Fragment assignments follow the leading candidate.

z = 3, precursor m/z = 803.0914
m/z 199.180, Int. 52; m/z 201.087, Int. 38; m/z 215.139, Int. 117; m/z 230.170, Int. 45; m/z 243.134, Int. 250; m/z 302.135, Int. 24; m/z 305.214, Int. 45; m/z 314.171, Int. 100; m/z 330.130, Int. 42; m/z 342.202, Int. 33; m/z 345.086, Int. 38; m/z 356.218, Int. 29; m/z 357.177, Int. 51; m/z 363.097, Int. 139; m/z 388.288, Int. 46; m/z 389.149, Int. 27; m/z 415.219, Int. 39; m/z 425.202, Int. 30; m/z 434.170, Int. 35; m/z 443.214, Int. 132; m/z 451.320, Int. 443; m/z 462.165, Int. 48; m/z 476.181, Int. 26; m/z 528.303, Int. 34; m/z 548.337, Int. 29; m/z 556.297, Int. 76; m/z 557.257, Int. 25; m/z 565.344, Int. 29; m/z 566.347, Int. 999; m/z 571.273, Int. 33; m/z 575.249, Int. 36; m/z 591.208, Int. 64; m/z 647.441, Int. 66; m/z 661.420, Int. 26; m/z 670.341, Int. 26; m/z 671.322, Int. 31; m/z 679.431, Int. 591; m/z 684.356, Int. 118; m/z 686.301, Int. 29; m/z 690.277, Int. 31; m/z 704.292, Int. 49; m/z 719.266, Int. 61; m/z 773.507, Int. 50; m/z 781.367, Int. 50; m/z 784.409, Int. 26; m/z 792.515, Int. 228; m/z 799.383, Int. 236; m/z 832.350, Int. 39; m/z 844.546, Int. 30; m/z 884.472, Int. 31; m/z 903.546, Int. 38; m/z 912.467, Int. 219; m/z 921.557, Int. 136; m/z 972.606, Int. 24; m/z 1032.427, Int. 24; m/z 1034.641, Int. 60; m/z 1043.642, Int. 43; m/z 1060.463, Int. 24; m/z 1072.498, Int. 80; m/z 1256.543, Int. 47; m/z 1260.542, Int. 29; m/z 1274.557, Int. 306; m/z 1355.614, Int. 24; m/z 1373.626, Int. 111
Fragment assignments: 451.320: y1 +K(tmtpro) | 566.347: y2 +D | 679.431: y3 +L | 792.515: y4 +L | 921.557: y5 +E | 1034.641: y6 +L | 243.134: b2 +IE | 314.171: b3 +A | 443.214: b4 +E | 556.297: b5 +L | 684.356: b6 +Q | 799.383: b7 +D | 912.467: b8 +I | 1072.498: b9 +C(cam) | 1274.557: b11 +SD | 1373.626: b12 +V | 548.337: y2-H2O | 661.420: y3-H2O | 903.546: y5-H2O | 425.202: b4-H2O | 781.367: b7-H2O | 1256.543: b11-H2O | 1355.614: b12-H2O | 215.139: a2 | 415.219: a4 | 528.303: a5 | 884.472: a8 | 201.087: internal-EA | 302.135: internal-SDV | 330.130: internal-EAE | 342.202: internal-VLE | 345.086: internal-C(cam)SD-H2O | 356.218: internal-LEL | 357.177: internal-LQD | 363.097: internal-C(cam)SD | 389.149: internal-DIC(cam) | 462.165: internal-C(cam)SDV | 476.181: internal-DIC(cam)S | 305.214: tag ion
Match: IEAELQDIC(cam)SDVLELLDK(tmtpro)
Estimated confidence: confident
Not ruled out: none
Modifications: carbamidomethylation on C9 and a TMTpro tag on K18; Chemical formula: C98[13C]7H176N22[15N]2O37S; Monoisotopic mass: 2406.2524 Da; Explained intensity: 84%; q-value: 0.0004; Source protein: 14-3-3 protein beta/alpha (Ywhab, P35213); Residues: 88-105; Organism: Rattus norvegicus; Neutral mass: 2406.252 Da

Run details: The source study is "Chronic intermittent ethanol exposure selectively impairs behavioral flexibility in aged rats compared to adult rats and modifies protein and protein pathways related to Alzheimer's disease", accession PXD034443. Sample from Rattus norvegicus. For digestion, trypsin was used. Source instrument: Q Exactive HF.